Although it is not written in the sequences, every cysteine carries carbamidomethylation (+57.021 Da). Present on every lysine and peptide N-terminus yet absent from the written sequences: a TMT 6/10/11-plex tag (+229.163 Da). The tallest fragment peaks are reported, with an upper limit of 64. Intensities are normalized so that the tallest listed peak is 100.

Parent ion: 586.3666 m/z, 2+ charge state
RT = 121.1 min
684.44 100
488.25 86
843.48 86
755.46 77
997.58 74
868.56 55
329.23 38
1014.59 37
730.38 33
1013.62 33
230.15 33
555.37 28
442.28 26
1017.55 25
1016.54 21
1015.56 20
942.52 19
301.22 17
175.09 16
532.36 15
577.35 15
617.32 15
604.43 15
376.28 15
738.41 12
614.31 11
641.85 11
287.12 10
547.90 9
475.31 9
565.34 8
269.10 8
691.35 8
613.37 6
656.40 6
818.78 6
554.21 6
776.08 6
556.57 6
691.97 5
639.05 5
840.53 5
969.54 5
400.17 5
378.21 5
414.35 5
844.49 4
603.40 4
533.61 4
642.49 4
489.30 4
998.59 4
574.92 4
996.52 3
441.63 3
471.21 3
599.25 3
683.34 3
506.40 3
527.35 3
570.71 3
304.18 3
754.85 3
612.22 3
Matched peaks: 175.09 -> y1 +R; 304.18 -> y2 +E; 488.25 -> y4 +AI; 617.32 -> y5 +E; 730.38 -> y6 +L; 843.48 -> y7 +L; 329.23 -> b1 +V; 442.28 -> b2 +L; 555.37 -> b3 +L; 684.44 -> b4 +E; 755.46 -> b5 +A; 868.56 -> b6 +I; 997.58 -> b7 +E; 287.12 -> y2-17; 400.17 -> y3-17; 471.21 -> y4-17; 599.25 -> y5-18; 301.22 -> a1; 414.35 -> a2; 527.35 -> a3; 656.40 -> a4; 840.53 -> a6; 969.54 -> a7; 577.35 -> precursor-18^2+; 489.30 -> y4 13C; 556.57 -> b3 13C; 844.49 -> y7 13C; 998.59 -> b7 13C
Proposed peptide: VLLEAIER, probability 0.99
Modifications: only the fixed ones; Formula: C50[13C]4H95N12[15N]O15; Monoisotopic mass: 1170.7175 Da; Bonds covered: 7 of 7; From protein: Pre-mRNA-processing factor 39 (PRPF39, Q86UA1); Taxon: Homo sapiens; Observed mass: 1170.719 Da; Residues the ladder does not order: none

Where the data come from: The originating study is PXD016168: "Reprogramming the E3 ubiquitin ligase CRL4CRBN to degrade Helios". Source organism: Homo sapiens. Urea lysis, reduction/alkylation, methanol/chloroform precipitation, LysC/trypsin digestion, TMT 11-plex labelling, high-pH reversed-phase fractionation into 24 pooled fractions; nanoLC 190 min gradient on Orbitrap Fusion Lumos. Sample conditions: run type: fraction series; strain: Jurkat; material: cells; health: T-cell acute lymphoblastic leukemia cell line; time: 4 hours; tmt channels: vehicle (DMSO) x3, ALV1 1 µM, ALV2 1 µM; fraction: 5. Peptides were produced with trypsin as the protease. Acquisition details: instrument Orbitrap Fusion Lumos, fragmentation CID. Fragment m/z values are accurate only to about 0.5.